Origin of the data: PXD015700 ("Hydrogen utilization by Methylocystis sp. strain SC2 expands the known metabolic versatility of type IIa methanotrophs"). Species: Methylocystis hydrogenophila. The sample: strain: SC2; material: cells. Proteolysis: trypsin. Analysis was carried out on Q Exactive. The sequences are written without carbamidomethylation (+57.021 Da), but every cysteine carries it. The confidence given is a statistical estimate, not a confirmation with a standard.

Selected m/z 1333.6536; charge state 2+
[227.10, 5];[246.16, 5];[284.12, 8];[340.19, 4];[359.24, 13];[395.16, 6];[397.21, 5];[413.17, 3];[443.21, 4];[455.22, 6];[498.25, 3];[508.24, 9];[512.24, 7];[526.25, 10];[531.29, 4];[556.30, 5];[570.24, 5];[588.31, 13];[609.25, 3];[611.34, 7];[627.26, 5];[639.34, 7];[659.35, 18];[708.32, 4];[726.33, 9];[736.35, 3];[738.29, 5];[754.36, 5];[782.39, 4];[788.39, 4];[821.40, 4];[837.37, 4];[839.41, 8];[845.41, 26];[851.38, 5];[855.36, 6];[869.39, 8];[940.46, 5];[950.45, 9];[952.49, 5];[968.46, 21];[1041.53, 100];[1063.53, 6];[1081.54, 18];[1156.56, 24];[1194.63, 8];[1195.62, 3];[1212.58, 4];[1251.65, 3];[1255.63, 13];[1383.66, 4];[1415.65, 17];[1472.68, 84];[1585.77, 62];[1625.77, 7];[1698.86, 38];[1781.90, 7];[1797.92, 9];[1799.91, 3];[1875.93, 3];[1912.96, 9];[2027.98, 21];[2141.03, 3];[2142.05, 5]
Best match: LEGPEIDDVILGCVDPVGEAGGDIAR 99%
Molecular formula: C113H184N30O42S
Precursor error: +0.8 ppm
Explained intensity: 86%
Precursor neutral mass: 2665.293 Da
Order not shown by the fragments: L1-E2, G3-P4, P16-V17, G22-D23, A25-R26
Peak annotations:
- y2+, 246.16
- y3+, 359.24
- y5+, 531.29
- y6+, 588.31
- y7+, 659.35
- y8+, 788.39
- y9+, 845.41
- y11+, 1041.53
- y12+, 1156.56
- y13+, 1255.63
- y14+, 1415.65
- y15+, 1472.68
- y16+, 1585.77
- y17+, 1698.86
- y18+, 1797.92
- y19+, 1912.96
- y20+, 2027.98
- y24++, 1212.58
- b4+, 397.21
- b5+, 526.25
- b6+, 639.34
- b7+, 754.36
- b8+, 869.39
- b9+, 968.46
- b10+, 1081.54
- b11+, 1194.63
- b12+, 1251.65
- b15+, 1625.77
- b5-H2O+, 508.24
- b7-H2O+, 736.35
- b8-H2O+, 851.38
- b9-H2O+, 950.45
- b10-H2O+, 1063.53
- a5+, 498.25
- a6+, 611.34
- a9+, 940.46
- internal PE, 227.10
- internal EGP, 284.12
- internal PEI, 340.19
- internal EGPE, 413.17
- internal IDDV, 443.21
- internal PEID, 455.22
- internal PEIDD, 570.24